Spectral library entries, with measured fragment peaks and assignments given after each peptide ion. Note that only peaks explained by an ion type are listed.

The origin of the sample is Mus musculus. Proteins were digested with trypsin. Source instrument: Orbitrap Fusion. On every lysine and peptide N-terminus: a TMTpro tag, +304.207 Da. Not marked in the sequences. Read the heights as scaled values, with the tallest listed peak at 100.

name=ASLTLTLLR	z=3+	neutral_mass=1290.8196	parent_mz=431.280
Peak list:
1) 463.285  100 = b2
2) 502.337  69 = y4
3) 376.253  48 = b1
4) 175.119  43 = y1
5) 187.145  41 = int LT-CO
6) 576.370  32 = b3
7) 445.274  28 = b2-H2O
8) 401.288  27 = y3
9) 288.204  25 = y2
10) 615.420  24 = y5
11) 271.177  24 = y2-NH3
12) 659.406  20 = b4-H2O
13) 435.290  17 = a2
14) 215.140  17 = int LT
15) 548.375  17 = a3
16) 716.467  14 = y6
17) 348.258  13 = a1
18) 677.418  12 = b4
19) 305.215  10 = tag ion
20) 597.409  10 = y5-H2O
21) 158.093  9 = y1-NH3
22) 197.129  8 = int LT-H2O
23) 558.359  7 = b3-H2O
24) 698.457  6 = y6-H2O
25) 384.261  6 = y3-NH3
26) 484.326  5 = y4-H2O
27) 112.087  4 = imm(R-NH3)
END
Assignment confidence: very high

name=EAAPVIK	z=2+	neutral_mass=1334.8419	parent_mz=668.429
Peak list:
1) 760.528  100 = y4
2) 576.333  98 = b3
3) 505.296  80 = b2
4) 451.322  64 = y1
5) 434.259  62 = b1
6) 564.406  42 = y2
7) 772.455  40 = b5
8) 548.339  20 = a3
9) 885.540  19 = b6
10) 406.263  18 = a1
11) 305.215  17 = tag ion
12) 197.129  16 = int PV
13) 673.386  15 = b4
14) 744.462  13 = a5
15) 831.564  13 = y5
16) 902.600  11 = y6
17) 477.302  9 = a2
18) 663.474  8 = y3
19) 857.548  5 = a6
20) 169.134  5 = int PV-CO
END
Assignment confidence: very high

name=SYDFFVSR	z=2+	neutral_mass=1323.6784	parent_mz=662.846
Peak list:
1) 655.357  100 = y5
2) 175.119  45 = y1
3) 670.338  44 = b3
4) 120.081  33 = imm(F)
5) 817.406  32 = b4
6) 245.125  19 = y2-NH3
7) 295.145  18 = int FF
8) 262.151  14 = y2
9) 964.475  12 = b5
10) 426.167  8 = int YDF
11) 508.289  8 = y4
12) 158.093  8 = y1-NH3
13) 267.150  7 = int FF-CO
14) 263.103  6 = int DF
15) 247.145  6 = int FV
16) 344.194  6 = y3-NH3
17) 789.410  5 = a4
18) 638.329  5 = y5-NH3
19) 936.477  5 = a5
20) 361.220  5 = y3
21) 410.174  5 = int DFF
22) 392.248  5 = b1
23) 279.098  4 = int YD
24) 753.357  4 = y6-NH3
25) 637.348  4 = y5-H2O
END
Assignment confidence: very high